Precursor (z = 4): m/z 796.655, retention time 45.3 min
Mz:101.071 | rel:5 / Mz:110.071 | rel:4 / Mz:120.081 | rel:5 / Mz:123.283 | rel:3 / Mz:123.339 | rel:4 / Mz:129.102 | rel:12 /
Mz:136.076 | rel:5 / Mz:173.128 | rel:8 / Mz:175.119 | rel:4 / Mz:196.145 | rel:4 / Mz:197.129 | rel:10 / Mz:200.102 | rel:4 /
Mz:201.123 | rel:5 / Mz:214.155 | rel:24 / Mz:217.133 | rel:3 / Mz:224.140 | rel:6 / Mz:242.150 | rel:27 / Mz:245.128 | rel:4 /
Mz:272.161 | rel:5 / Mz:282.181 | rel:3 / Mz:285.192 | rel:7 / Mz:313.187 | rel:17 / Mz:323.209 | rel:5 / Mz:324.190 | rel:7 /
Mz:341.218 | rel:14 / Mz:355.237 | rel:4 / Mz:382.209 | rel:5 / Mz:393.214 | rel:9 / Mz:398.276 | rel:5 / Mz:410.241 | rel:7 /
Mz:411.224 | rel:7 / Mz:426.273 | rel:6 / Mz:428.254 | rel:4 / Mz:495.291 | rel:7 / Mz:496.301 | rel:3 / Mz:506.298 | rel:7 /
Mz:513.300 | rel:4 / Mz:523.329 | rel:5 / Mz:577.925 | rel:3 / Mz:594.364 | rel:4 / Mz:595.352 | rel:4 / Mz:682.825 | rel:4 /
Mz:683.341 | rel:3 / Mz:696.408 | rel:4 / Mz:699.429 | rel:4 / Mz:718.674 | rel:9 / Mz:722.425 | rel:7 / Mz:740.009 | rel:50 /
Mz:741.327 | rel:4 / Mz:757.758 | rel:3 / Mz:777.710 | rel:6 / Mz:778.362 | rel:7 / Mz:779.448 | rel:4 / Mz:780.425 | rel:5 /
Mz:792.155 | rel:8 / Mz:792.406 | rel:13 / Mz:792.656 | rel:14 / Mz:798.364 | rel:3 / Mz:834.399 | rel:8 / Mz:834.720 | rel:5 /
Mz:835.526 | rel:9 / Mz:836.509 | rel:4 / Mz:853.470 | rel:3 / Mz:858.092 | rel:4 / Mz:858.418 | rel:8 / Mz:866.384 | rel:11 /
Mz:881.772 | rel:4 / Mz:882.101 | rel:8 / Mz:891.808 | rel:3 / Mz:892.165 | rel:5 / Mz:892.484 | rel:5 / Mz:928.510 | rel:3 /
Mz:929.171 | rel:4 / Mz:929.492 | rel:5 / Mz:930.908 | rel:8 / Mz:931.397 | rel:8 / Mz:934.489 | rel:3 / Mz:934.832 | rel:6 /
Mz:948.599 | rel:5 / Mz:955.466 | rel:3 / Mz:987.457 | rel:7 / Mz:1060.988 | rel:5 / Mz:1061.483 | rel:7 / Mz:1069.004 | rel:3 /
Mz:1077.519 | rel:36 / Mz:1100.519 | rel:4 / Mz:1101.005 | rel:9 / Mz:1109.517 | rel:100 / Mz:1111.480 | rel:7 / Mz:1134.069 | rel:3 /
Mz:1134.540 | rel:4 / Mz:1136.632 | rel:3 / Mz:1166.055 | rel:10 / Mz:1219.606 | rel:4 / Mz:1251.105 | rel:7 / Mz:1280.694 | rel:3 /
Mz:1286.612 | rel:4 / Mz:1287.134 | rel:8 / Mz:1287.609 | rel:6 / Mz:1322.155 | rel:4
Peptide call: QLVSIAAGLIPFLEHDDANRALM[+15.9949]GSNMQR (0.75); QLVSIAAGLIPFLEHDDANRALMGSNM[+15.9949]QR (0.25)
Taxon: Akkermansia muciniphila; Measured neutral mass: 3182.591 Da
Ion assignments (top candidate): a1 = 101.071, imm H = 110.071, imm F = 120.081, int(SI-CO) = 173.128, y1 = 175.119, int(AAG) = 200.102, int(SI) = 201.123, a2 = 214.155, int(PF-CO) = 217.133, b2-H2O = 224.140, b2 = 242.150, int(PF) = 245.128, int(SIA) = 272.161, int(IAAG) = 313.187, b3-H2O = 323.209, b3-NH3 = 324.190, b3 = 341.218, int(AGLI) = 355.237, b4-H2O = 410.241, b4-NH3 = 411.224, b4 = 428.254, b5-H2O = 523.329, y15+++ = 577.925, b6-H2O = 594.364, b6-NH3 = 595.352, y12++ = 682.825, b8-H2O = 722.425, y19+++ = 740.009, y20+++ = 777.710, p-H2O++++ = 792.155, p-NH3++++ = 792.406, p-NH3++++ iso1 = 792.656, y22+++ = 834.399, y23+++ = 858.092, y15++ = 866.384, y24+++ = 881.772, y24+++ iso1 = 882.101, y16++ = 930.908, b10-H2O = 948.599, y17++ = 987.457, y18++ = 1060.988, y18++ iso1 = 1061.483, y19-CH4SO++ = 1077.519, y19-H2O++ = 1100.519, y19-NH3++ = 1101.005, y19++ = 1109.517, y20++ = 1166.055, y22++ = 1251.105, y23++ = 1286.612, y24++ = 1322.155

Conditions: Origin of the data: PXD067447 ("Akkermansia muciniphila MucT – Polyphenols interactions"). Taxonomy: Akkermansia muciniphila ATCC BAA-835. The sample: strain: MucT (ATCC BAA-835); material: cells; medium: basal medium; treatment: vehicle control; time: 12 h. Proteolysis was carried out with trypsin. The spectra come from Orbitrap Exploris 480, and fragmentation was by HCD.